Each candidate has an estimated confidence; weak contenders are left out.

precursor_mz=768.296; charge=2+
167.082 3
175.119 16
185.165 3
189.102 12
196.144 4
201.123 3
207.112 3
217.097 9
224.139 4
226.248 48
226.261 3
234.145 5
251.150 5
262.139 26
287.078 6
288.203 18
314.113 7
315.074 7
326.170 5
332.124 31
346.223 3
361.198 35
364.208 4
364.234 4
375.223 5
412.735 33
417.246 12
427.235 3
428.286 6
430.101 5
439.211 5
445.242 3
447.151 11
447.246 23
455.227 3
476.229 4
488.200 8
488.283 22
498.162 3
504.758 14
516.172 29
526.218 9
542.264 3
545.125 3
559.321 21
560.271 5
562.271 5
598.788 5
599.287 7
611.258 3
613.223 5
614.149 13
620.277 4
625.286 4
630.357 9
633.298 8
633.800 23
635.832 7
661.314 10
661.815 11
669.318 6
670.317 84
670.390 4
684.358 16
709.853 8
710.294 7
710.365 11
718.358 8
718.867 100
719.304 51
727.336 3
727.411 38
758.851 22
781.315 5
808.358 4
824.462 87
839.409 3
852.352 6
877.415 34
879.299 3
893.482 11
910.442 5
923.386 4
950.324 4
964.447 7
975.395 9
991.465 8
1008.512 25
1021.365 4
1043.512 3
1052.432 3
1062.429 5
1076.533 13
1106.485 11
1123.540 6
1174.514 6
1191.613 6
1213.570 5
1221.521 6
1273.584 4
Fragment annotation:
175.119 y1
288.203 y2
417.246 y3
488.283 y4
559.321 y5
630.357 y6
727.411 y7
364.208 y7 2+
824.462 y8
412.735 y8 2+
991.465 y9
1106.485 y10
1221.521 y11
611.258 y11 2+
315.074 b2
430.101 b3
545.125 b4
893.482 y9-H3PO4
447.246 y9-H3PO4 2+
1008.512 y10-H3PO4
504.758 y10-H3PO4 2+
1123.540 y11-H3PO4
562.271 y11-H3PO4 2+
217.097 b2-H3PO4
332.124 b3-H3PO4
447.151 b4-H3PO4
614.149 b5-H3PO4
879.299 b8-H3PO4
950.324 b9-H3PO4
1021.365 b10-H3PO4
287.078 a2
719.304 parent-H3PO4 2+
Candidates, best first: {"S[Phospho]FDDS[Phospho]PPAAAELR": 0.99}
Modifications: phosphorylation on S1 and phosphorylation on S5; Theoretical neutral mass: 1534.5742 Da; Backbone bonds with an ion: 11 of 12; Observed mass: 1534.577 Da; Order not fixed by the main ion series: S1-F2

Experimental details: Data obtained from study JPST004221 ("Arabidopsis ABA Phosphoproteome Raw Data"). The sample comes from Arabidopsis thaliana. The study tracks how the Arabidopsis phosphoproteome responds to abscisic acid over time in shoots and roots. Two-week-old wild-type Col-0 seedlings were treated with 50 µM ABA for 0, 15, 30 and 90 min, with three independent biological replicates per condition. The digesting enzyme was trypsin. Peptides were fragmented with HCD and the spectra were recorded on Q Exactive.